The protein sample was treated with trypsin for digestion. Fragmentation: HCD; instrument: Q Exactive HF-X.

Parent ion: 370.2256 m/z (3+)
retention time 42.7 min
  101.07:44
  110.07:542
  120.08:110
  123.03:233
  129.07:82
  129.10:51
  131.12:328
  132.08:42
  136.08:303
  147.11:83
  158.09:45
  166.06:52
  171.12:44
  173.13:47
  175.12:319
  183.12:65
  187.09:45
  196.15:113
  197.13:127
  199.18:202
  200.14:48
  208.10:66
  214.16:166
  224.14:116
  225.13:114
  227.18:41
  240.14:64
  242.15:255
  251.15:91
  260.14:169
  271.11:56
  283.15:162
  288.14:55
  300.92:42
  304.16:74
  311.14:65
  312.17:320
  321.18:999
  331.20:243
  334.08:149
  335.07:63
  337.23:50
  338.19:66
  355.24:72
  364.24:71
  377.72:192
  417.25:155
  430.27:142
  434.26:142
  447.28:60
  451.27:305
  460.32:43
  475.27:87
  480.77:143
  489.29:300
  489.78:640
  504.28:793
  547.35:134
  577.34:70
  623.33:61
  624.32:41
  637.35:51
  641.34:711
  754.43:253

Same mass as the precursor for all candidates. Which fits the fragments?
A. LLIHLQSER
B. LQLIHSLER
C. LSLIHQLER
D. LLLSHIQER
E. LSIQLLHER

Option B: LQLIHSLER.

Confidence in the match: very high
Fragment ions: 101.07 (imm(Q)) | 110.07 (imm(H)) | 158.09 (y1-NH3) | 175.12 (y1) | 199.18 (internal LI-CO) | 214.16 (a2) | 224.14 (b2-H2O) | 225.13 (b2-NH3) | 227.18 (internal LI) | 242.15 (b2) | 251.15 (internal IH) | 304.16 (y2) | 312.17 (y5-H2O²⁺) | 321.18 (y5²⁺) | 337.23 (b3-H2O) | 338.19 (internal IHS) | 355.24 (b3) | 364.24 (internal LIH) | 377.72 (y6²⁺) | 417.25 (y3) | 434.26 (y7²⁺) | 451.27 (internal LIHS) | 489.29 (y8-H2O²⁺) | 489.78 (y8-NH3²⁺) | 504.28 (y4) | 623.33 (y5-H2O) | 624.32 (y5-NH3) | 641.34 (y5) | 754.43 (y6)